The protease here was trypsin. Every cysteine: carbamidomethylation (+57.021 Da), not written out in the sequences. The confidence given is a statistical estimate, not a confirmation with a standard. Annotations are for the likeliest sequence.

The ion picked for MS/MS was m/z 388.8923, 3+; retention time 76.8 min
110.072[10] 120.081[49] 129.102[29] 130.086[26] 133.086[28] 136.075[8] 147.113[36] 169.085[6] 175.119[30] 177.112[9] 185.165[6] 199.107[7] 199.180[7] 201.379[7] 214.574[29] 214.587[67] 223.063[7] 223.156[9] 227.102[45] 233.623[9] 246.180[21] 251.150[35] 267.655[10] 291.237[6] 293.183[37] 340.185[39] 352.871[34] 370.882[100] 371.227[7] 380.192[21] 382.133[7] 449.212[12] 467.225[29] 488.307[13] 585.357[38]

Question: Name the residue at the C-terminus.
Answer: Lysine (K).

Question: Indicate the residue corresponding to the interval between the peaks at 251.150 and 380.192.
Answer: With a residue mass of 129.043, glutamate (E) matches the gap of 129.042.

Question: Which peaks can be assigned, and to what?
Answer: 110.072 [immonium H]; 129.102 [y1-H2O]; 130.086 [y1-NH3]; 147.113 [y1]; 223.156 [a2]; 246.180 [y2]; 251.150 [b2]; 293.183 [y5 2+]; 340.185 [int IPE]; 380.192 [b3]; 449.212 [b4-H2O]; 467.225 [b4]; 488.307 [y4]; 585.357 [y5]

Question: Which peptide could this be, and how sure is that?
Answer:
  LHESIPEIVK (prob. 0.99)